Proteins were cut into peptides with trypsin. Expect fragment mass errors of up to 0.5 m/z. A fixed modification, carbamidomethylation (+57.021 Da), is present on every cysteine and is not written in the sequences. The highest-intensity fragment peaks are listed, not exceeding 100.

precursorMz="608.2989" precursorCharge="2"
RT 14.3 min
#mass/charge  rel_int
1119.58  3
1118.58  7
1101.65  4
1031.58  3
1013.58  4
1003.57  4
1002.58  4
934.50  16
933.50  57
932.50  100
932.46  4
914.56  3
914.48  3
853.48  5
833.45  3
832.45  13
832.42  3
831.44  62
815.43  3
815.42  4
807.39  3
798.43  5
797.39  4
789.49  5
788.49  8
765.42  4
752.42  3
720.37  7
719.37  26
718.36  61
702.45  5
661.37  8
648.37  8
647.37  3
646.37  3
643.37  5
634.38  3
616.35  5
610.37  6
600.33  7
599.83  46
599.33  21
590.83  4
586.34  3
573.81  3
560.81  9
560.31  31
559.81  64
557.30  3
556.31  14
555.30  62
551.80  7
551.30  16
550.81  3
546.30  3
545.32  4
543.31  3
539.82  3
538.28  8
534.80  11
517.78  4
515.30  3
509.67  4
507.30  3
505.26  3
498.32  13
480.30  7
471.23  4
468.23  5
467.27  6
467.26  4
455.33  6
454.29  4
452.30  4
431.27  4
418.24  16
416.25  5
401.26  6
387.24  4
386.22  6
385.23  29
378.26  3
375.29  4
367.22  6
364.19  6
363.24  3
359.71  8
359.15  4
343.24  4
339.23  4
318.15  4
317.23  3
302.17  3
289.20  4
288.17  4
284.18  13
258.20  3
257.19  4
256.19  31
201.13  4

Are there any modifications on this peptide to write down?
No, nothing to report.

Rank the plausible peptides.
PWTLYHENR
Conf.: 0.99

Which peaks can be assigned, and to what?
256.19 is a2 | 284.18 is b2 | 289.20 is y2 | 367.22 is b3-H2O | 385.23 is b3 | 386.22 is b3 isotope | 401.26 is y3-NH3 | 418.24 is y3 | 480.30 is b4-H2O | 498.32 is b4 | 538.28 is y4-NH3 | 555.30 is y4 | 556.31 is y4 isotope | 559.81 is y8++ | 599.33 is parent-H2O++ | 643.37 is b5-H2O | 661.37 is b5 | 718.36 is y5 | 719.37 is y5 isotope | 798.43 is b6 | 831.44 is y6 | 832.42 is y6 isotope | 914.56 is y7-H2O | 932.50 is y7 | 933.50 is y7 isotope | 1118.58 is y8 | 1119.58 is y8 isotope

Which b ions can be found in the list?
b2, b3, b4, b5 and b6.

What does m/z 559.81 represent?
m/z 559.81 represents y8++, namely the last 8 residues (WTLYHENR), charge 2+.